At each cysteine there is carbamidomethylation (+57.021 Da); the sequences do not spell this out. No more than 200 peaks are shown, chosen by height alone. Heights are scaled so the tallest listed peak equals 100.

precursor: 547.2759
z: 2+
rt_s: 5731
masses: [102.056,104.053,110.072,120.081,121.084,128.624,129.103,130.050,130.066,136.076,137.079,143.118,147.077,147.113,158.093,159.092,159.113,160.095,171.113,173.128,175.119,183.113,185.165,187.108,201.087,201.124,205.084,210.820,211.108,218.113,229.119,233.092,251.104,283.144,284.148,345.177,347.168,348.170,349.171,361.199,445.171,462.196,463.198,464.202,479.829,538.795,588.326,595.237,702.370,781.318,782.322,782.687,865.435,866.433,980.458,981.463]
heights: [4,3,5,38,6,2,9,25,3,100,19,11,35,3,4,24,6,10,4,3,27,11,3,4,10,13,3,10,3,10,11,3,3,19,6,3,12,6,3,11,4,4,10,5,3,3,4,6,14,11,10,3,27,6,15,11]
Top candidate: LDYNNLWR
Probability correct: 0.99
Mods: none
Calculated mass: 1092.5352 Da
Protein's organism: Homo sapiens
Precursor neutral mass: 1092.537 Da
Specificity: one end was not made by the enzyme
Order taken from the database: N5-L6
Marked peaks: 136.076 (immonium Y) | 175.119 (y1) | 865.435 (y6) | 159.092 (immonium W) | 137.079 (immonium Y 13C) | 980.458 (y7) | 702.370 (y5) | 201.124 (a2) | 981.463 (y7 13C) | 229.119 (b2) | 361.199 (y2) | 866.433 (y6 13C) | 588.326 (y4) | 158.093 (y1-NH3) | 211.108 (b2-H2O)

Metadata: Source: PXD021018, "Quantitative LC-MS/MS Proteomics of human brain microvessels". Sample source (organism): Homo sapiens. Recorded for this sample: material: brain microvessels; extract: tryptic peptides (FASP). The sample was digested using trypsin. Instrument used: Q Exactive HF. Fragmentation used: HCD.